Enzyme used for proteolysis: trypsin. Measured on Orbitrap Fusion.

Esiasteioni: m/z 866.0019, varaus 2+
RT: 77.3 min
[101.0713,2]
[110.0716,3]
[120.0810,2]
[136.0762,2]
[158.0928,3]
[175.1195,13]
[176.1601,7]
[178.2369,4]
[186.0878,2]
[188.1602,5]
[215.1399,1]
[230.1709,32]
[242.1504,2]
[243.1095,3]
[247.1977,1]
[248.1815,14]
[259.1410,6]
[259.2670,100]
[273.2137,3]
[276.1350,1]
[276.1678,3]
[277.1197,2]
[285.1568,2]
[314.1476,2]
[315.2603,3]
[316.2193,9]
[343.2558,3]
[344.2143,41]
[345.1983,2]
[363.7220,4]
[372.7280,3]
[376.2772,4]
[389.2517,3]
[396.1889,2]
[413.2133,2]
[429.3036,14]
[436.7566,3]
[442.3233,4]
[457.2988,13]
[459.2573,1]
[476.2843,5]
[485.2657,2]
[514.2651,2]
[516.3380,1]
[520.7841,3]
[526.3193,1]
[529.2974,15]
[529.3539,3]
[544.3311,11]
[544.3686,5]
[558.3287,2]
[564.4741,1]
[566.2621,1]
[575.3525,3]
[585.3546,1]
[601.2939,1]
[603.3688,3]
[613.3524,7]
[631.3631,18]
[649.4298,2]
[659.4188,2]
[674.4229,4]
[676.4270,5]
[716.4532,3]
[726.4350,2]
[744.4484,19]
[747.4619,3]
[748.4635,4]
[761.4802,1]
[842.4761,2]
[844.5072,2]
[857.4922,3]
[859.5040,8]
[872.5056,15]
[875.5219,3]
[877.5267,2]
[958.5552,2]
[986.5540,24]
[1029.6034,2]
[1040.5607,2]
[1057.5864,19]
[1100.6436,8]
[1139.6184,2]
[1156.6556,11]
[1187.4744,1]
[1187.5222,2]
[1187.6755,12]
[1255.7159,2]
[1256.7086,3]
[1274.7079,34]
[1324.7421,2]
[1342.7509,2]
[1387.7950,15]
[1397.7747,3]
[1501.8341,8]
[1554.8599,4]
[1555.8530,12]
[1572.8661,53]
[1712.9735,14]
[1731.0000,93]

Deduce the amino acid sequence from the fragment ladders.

The precursor m/z of 866.0019 at charge 2+ translates to a neutral mass of 1729.989 Da.

Starting from water plus a proton (19.018), the y series reads from the C-terminus:
y1 175.1195: +156.1017 = R
y2 276.1678: +101.0483 = T
y3 389.2517: +113.0839 = L/I
y4 476.2843: +87.0326 = S
y5 575.3525: +99.0682 = V
y6 674.4229: +99.0704 = V
y8 859.5040: +185.0811 = maybe A + N, or G + Q; order not shown
y10 1100.6436: +241.1396 = maybe L/I + Q; order not shown
y11 1187.6755: +87.0319 = S
y12 1274.7079: +87.0324 = S
y13 1387.7950: +113.0871 = L/I
The last y ion falls 343.20 short of MH+, which corresponds to N with the terminal +229.16

The b series goes from the N-terminus, and its starting value is a proton (1.007):
b1 344.2143: +343.2070 = N with the terminal +229.16
b2 457.2988: +113.0845 = L/I
b3 544.3311: +87.0323 = S
b4 631.3631: +87.0320 = S
b5 744.4484: +113.0853 = L/I
b6 872.5056: +128.0572 = Q
b7 986.5540: +114.0484 = N
b8 1057.5864: +71.0324 = A
b9 1156.6556: +99.0692 = V
b10 1255.7159: +99.0603 = V
b11 1342.7509: +87.0350 = S
Last b ion to whole peptide (MH+, less water): 370.24 = a gap of unknown composition

The peptide comes out as (+229.16)-NISSLQNAVVSITR, calculated mass 1729.989 Da. The mass differences alone cannot distinguish L from I.

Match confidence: 0.99
Fragment annotation: 1731.0000 [precursor] | 344.2143 [b1] | 1274.7079 [y12] | 230.1709 [tag ion] | 986.5540 [b7] | 1057.5864 [b8] | 744.4484 [b5] | 631.3631 [b4] | 1387.7950 [y13] | 872.5056 [b6] | 429.3036 [a2] | 457.2988 [b2] | 175.1195 [y1] | 1187.6755 [y11] | 1156.6556 [b9] | 544.3311 [b3] | 316.2193 [a1] | 859.5040 [y8] | 1100.6436 [y10] | 613.3524 [b4-H2O] | 259.1410 [y2-NH3] | 476.2843 [y4] | 674.4229 [y6] | 158.0928 [y1-NH3] | 857.4922 [precursor-NH3++] | 716.4532 [a5] | 575.3525 [y5] | 276.1678 [y2] | 389.2517 [y3] | 1256.7086 [y12-H2O] | 603.3688 [a4] | 243.1095 [internal-QN] | 285.1568 [internal-NAV] | 842.4761 [y8-NH3] | 1324.7421 [b11-H2O] | 186.0878 [internal-NA] | 242.1504 [internal-LQ] | 1255.7159 [b10] | 958.5552 [a7] | 314.1476 [internal-QNA] | 413.2133 [internal-QNAV] | 1342.7509 [b11] | 726.4350 [b5-H2O] | 101.0713 [Imm-Q] | 558.3287 [y5-NH3] | 844.5072 [a6] | 1040.5607 [b8-NH3] | 516.3380 [a3] | 526.3193 [b3-H2O] | 459.2573 [y4-NH3] | 215.1399 [internal-IT]
Probably co-isolated: (+229.16)-LVSFAQQNM(+15.99)GGGQF (2+), giving 442.3233 [b2] | 529.3539 [b3] | 676.4270 [b4] | 747.4619 [b5] | 875.5219 [b6]